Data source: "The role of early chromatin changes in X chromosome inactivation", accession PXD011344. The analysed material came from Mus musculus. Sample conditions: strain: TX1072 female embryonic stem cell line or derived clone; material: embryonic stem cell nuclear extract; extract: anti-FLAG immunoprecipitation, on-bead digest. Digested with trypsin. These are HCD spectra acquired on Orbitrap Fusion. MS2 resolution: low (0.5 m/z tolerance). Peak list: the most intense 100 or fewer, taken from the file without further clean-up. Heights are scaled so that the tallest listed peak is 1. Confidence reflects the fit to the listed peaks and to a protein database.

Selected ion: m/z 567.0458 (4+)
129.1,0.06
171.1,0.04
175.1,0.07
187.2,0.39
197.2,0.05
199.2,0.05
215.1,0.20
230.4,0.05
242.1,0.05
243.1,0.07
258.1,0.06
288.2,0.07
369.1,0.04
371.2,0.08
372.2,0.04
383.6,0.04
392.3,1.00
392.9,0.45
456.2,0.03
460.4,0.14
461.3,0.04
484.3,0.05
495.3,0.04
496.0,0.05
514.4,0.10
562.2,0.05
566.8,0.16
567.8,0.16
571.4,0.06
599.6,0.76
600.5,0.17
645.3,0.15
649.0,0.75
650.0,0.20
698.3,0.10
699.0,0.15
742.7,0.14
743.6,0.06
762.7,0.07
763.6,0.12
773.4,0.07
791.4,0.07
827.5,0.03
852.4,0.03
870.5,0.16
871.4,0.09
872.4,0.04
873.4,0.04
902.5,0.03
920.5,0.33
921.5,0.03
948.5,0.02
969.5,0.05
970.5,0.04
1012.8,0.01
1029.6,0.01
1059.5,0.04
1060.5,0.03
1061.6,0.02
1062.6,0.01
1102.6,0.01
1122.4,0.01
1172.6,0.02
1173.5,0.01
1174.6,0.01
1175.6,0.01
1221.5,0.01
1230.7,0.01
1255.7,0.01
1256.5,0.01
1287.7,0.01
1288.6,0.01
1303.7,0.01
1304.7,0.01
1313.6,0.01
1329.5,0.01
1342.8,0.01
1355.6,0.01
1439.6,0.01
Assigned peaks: 175.1 is y1, 392.9 is y3, 197.2 is y3^2, 392.3 is y6^2, 514.4 is y8^2, 599.6 is y10^2, 649.0 is y11^2, 698.3 is y12^2, 129.1 is b2, 242.1 is b3, 371.2 is b4, 484.3 is b5, 870.5 is b8, 969.5 is b9, 852.4 is b8-H2O, 460.4 is y12-H2O^3 or y12-NH3^3, 871.4 is b8+i, 970.5 is b9+i
Peptide call: AGLELEQEVVGLEDPRHFAR (99%)
Modified residues: none; Monoisotopic mass: 2264.1549 Da; Error: -0.4 ppm; Protein match: Nestin (Nes, Q6P5H2); Location: 1354-1373; Species: Mus musculus; Neutral mass: 2264.154 Da; Stretches of unproven order: A1-G2, E6-E8, G11-L12, E13-D14, P15-H17, F18-A19